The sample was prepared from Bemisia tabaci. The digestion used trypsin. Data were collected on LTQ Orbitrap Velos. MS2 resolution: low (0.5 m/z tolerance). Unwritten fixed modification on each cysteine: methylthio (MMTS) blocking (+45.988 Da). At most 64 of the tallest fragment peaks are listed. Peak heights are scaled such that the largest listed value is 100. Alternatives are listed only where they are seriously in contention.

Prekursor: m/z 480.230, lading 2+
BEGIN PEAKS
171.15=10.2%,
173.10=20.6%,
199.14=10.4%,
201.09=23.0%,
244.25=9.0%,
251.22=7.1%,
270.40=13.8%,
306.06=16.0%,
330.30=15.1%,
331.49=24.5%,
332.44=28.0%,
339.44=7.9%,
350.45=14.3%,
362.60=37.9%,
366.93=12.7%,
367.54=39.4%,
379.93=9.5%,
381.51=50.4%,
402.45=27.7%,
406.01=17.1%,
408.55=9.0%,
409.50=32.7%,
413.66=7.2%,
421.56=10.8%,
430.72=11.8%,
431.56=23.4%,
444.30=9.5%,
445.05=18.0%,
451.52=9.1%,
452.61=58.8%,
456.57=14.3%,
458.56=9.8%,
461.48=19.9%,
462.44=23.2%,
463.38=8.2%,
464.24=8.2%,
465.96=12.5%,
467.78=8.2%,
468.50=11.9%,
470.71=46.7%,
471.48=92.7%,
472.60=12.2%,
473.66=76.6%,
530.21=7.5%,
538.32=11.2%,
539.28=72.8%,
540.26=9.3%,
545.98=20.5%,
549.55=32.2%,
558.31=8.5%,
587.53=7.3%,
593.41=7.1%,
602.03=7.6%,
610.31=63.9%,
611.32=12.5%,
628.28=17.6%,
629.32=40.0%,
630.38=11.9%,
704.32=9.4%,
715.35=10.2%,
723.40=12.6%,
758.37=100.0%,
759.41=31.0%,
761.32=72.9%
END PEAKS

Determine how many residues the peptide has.
It has 8 residues.

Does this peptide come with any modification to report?
Negative.

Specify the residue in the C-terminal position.
That is arginine (R).

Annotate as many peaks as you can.
471.48 = precursor-H2O^2 | 539.28 = y(4) | 610.31 = y(5) | 362.60 = y(6)^2 | 723.40 = y(6) | 611.32 = y(5) 13C | 558.31 = b(5) | 530.21 = a(5) | 593.41 = y(5)-NH3

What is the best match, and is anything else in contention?
  CSLAHNIR - confident

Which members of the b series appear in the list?
b5.

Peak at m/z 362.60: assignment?
The ion y(6)^2 accounts for m/z 362.60: the last 6 residues (LAHNIR), charge 2+.

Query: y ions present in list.
y4, y5 and y6.

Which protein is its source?
Uncharacterized protein (BEMITA_LOCUS2720, A0A9P0A4X0), residues 119 to 126 (shared; other genes: 1).